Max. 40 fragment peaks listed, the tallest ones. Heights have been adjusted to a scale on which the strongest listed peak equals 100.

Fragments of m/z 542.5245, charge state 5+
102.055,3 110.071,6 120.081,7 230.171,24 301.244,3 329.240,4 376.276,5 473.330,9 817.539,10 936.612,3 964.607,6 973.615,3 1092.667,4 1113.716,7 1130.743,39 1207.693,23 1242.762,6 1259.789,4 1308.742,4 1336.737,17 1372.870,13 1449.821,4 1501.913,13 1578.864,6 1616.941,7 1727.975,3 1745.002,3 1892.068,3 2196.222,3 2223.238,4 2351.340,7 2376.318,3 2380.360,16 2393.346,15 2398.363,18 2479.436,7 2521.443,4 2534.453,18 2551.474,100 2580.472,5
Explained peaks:
376.28	y1
473.33	y2
1130.74	y6
1259.79	y7
1372.87	y8
1501.91	y9
1616.94	y10
1745.00	y11
1892.07	y12
2380.36	y14
329.24	b1
817.54	b3
964.61	b4
1092.67	b5
1207.69	b6
1336.74	b7
1449.82	b8
1578.86	b9
1113.72	y6-NH3
1242.76	y7-NH3
1727.98	y11-NH3
301.24	a1
936.61	a4
1308.74	a7
102.06	immonium E
120.08	immonium F
230.17	cleaved tag
Sequence: [TMT6plex]-VMK[TMT6plex]FQDELESGK[TMT6plex]RPK[TMT6plex], probability 99%
Elemental formula: C110[13C]16H210N26[15N]4O32S; Calculated mass: 2707.5866 Da; Precursor mass error: -0.2 ppm; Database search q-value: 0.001; Protein: U2 snRNP-associated SURP motif-containing protein (U2SURP, O15042); Location: 851-865; Organism: Homo sapiens; Observed mass: 2707.586 Da

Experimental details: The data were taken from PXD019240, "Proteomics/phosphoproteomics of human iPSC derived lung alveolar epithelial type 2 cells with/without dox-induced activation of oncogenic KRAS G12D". The specimen is from Homo sapiens. The sample: strain: iPSC line with NKX2-1 GFP and SFTPC tdTomato reporters; material: iPSC-derived alveolar epithelial type 2 cells; genotype: doxycycline-inducible KRAS G12D in AAVS1; extract: whole proteome; tmt mix: doxycycline vs vehicle. Peptides were produced with trypsin as the protease. Measurements were performed with Q Exactive HF-X as the instrument. The software merged each recognised isotope cluster into one peak at charge 1.